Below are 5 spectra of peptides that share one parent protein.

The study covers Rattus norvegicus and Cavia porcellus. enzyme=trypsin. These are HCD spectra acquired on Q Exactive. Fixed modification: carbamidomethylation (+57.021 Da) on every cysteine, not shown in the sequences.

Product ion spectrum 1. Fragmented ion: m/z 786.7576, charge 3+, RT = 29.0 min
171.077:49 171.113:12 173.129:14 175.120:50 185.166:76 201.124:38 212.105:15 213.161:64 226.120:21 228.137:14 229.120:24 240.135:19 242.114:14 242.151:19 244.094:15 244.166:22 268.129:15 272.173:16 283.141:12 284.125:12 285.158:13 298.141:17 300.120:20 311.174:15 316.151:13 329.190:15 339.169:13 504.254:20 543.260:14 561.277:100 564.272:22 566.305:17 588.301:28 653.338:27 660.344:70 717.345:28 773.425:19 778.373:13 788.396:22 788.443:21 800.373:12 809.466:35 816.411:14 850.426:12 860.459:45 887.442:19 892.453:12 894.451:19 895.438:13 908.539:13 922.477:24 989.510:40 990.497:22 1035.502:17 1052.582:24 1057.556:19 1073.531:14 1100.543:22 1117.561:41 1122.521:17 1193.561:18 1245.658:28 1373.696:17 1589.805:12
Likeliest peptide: IVVESIQDTQKQESIVGGGTNR, confident
Peak assignments:
m/z 173.129: int(SI-CO)
m/z 175.120: y1
m/z 185.166: a2
m/z 201.124: int(SI)
m/z 213.161: b2
m/z 229.120: int(VE)
m/z 242.151: int(IQ)
m/z 244.094: int(QD)
m/z 298.141: int(VES-H2O)
m/z 316.151: int(VES)
m/z 504.254: y5
m/z 543.260: y6-H2O
m/z 561.277: y6
m/z 660.344: y7
m/z 773.425: y8
m/z 850.426: y16-H2O²⁺
m/z 860.459: y9
m/z 989.510: y10
m/z 1073.531: y20²⁺
m/z 1100.543: y11-NH3
m/z 1117.561: y11
m/z 1245.658: y12
m/z 1589.805: y15
Another precursor seems to contribute: GAGTGGLGLAVEGPSEAK (2+, m/z 785.91): y6 588.301, y7 717.345, y8 816.411, y11 1057.556

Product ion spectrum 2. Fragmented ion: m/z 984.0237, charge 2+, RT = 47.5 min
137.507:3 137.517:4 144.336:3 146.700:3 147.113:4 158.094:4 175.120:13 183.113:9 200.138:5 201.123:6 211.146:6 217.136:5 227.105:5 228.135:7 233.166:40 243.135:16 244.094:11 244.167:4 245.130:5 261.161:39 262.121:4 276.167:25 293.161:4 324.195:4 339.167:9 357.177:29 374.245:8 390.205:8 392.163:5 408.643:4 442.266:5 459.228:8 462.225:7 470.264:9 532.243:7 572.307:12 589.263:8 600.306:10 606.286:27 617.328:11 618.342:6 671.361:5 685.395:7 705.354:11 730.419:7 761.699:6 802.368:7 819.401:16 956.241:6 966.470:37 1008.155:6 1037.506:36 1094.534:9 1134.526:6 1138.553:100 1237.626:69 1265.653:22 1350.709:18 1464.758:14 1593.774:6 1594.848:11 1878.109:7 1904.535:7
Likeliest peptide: LFLENLVTAFNVGSGETR, confident
Peak assignments:
m/z 158.094: y1-NH3
m/z 175.120: y1
m/z 183.113: int(VT-H2O)
m/z 200.138: int(NL-CO)
m/z 201.123: int(VT)
m/z 228.135: int(NL)
m/z 233.166: a2
m/z 243.135: int(LE)
m/z 244.094: int(EN)
m/z 261.161: b2
m/z 262.121: int(FN)
m/z 276.167: y2
m/z 339.167: int(LEN-H2O)
m/z 357.177: int(LEN)
m/z 374.245: b3
m/z 390.205: int(FLE)
m/z 470.264: int(LENL)
m/z 532.243: y5-NH3
m/z 589.263: y6-NH3
m/z 600.306: b5-NH3
m/z 606.286: y6
m/z 617.328: b5
m/z 705.354: y7
m/z 730.419: b6
m/z 802.368: y8-NH3
m/z 819.401: y8
m/z 966.470: y9
m/z 1037.506: y10
m/z 1138.553: y11
m/z 1237.626: y12
m/z 1350.709: y13
m/z 1464.758: y14

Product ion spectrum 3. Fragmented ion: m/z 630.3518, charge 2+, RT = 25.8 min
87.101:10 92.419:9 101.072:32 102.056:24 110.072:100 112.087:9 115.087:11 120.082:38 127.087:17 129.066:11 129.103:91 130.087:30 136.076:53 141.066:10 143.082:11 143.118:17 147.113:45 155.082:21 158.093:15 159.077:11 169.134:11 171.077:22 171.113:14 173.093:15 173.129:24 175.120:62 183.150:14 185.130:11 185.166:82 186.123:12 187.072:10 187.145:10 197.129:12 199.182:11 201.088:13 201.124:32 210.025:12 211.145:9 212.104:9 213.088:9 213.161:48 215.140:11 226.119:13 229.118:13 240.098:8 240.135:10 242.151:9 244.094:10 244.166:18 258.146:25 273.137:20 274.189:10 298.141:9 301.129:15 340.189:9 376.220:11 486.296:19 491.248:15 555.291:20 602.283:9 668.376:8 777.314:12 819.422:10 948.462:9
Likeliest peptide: IVVESIQDTQK, confident
Peak assignments:
m/z 101.072: imm Q
m/z 102.056: imm E
m/z 129.103: y1-H2O
m/z 130.087: y1-NH3
m/z 147.113: y1
m/z 185.166: a2
m/z 213.161: b2
m/z 258.146: y2-NH3
m/z 376.220: y3
m/z 491.248: y4
m/z 602.283: y5-NH3
m/z 819.422: y7
m/z 948.462: y8

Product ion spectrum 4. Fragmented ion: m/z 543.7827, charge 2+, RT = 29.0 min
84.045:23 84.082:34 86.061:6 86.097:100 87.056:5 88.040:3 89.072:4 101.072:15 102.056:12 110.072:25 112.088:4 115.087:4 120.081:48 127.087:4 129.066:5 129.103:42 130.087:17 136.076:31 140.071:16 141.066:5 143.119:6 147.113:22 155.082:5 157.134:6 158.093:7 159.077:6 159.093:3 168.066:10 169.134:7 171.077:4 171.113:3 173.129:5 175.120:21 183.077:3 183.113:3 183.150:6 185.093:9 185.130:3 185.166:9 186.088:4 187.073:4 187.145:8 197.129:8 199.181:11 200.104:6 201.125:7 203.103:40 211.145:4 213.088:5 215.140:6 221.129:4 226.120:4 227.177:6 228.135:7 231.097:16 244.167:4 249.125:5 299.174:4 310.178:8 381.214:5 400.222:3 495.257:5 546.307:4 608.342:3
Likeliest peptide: TEFTLNAYK, confident
Peak assignments:
m/z 84.045: imm E-H2O
m/z 84.082: imm K-NH3
m/z 86.097: imm L/I
m/z 87.056: imm N
m/z 102.056: imm E
m/z 120.081: imm F
m/z 129.103: y1-H2O
m/z 130.087: y1-NH3
m/z 136.076: imm Y
m/z 147.113: y1
m/z 158.093: int(NA-CO)
m/z 186.088: int(NA)
m/z 187.145: int(TL-CO)
m/z 197.129: int(TL-H2O)
m/z 203.103: a2
m/z 213.088: b2-H2O
m/z 215.140: int(TL)
m/z 221.129: int(FT-CO)
m/z 228.135: int(LN)
m/z 231.097: b2
m/z 249.125: int(FT)
m/z 299.174: int(LNA)
m/z 310.178: y2
m/z 381.214: y3
m/z 400.222: int(TLNA)
m/z 495.257: y4
m/z 608.342: y5

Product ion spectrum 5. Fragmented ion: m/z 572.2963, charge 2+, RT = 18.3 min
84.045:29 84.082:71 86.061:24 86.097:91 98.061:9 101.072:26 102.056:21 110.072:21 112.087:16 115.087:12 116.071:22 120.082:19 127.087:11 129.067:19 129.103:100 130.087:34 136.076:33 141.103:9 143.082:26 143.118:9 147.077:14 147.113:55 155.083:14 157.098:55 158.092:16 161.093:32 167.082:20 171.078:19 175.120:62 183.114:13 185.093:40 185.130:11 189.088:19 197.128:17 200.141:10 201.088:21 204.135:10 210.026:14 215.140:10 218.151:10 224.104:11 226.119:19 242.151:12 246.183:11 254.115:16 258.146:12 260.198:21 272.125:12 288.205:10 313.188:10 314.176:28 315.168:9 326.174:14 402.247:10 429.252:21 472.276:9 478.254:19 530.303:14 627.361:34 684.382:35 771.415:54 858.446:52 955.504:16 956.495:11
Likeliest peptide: TSPSSGPQNLR, confident
Peak assignments:
m/z 84.045: imm Q-NH3
m/z 86.097: imm L/I
m/z 101.072: imm Q
m/z 112.087: imm R-NH3
m/z 158.092: y1-NH3
m/z 161.093: a2
m/z 171.078: b2-H2O
m/z 175.120: y1
m/z 189.088: b2
m/z 254.115: int(SPS-H2O)
m/z 258.146: a3
m/z 272.125: int(SPS)
m/z 288.205: y2
m/z 402.247: y3
m/z 478.254: y9²⁺
m/z 530.303: y4
m/z 627.361: y5
m/z 684.382: y6
m/z 771.415: y7
m/z 858.446: y8
m/z 955.504: y9

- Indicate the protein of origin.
  Collagen alpha-1(XIV) chain (COL14A1, A0A286XTG1, Cavia porcellus).